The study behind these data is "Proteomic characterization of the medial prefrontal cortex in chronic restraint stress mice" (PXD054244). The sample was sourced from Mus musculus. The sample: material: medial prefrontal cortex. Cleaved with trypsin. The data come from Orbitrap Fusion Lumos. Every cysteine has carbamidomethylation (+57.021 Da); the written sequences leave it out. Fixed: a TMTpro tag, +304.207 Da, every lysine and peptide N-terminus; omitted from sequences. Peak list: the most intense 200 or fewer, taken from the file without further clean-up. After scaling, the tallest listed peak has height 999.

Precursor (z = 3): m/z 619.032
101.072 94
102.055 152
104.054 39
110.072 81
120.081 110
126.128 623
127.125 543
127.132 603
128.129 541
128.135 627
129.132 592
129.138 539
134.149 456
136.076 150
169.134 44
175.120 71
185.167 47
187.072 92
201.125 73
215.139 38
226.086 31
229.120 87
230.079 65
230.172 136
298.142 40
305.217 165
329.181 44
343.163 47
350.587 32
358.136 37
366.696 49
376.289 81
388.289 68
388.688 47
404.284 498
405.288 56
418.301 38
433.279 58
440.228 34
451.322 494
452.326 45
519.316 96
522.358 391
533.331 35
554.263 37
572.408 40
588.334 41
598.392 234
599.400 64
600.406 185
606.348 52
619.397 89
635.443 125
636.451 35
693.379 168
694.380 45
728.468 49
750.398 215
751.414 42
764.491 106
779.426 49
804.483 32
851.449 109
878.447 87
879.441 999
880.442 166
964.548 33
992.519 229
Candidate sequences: {"VDSSGEIVELAK": "almost certain, 99%"}
Modifications: only the fixed ones | Formula: C69[13C]14H141N15[15N]4O27 | Intensity explained: 79% | Bond coverage: 11 of 11 | Protein: MYG1 exonuclease (Myg1, Q9JK81) | Location: 255-266 | Taxon: Mus musculus | Neutral mass: 1854.074 Da
Peak labels: y(1) = 451.322, y(2) = 522.358, y(3) = 635.443, y(4) = 764.491, b(1) = 404.284, b(2) = 519.316, b(3) = 606.348, b(4) = 693.379, b(5) = 750.398, b(6) = 879.441, b(7) = 992.519, b(3)-18 = 588.334, a(1) = 376.289, a(6) = 851.449, int GE = 187.072, int VE-28 = 201.125, int VE = 229.120, imm. E = 102.055, tag ion = 305.217, reporter = 126.128, reporter = 127.125, reporter = 127.132, reporter = 128.129, reporter = 128.135, reporter = 129.132, reporter = 129.138, reporter = 134.149, b(1) M+1 = 405.288, y(1) M+1 = 452.326, y(3) M+1 = 636.451, b(4) M+1 = 694.380, b(6) M+1 = 880.442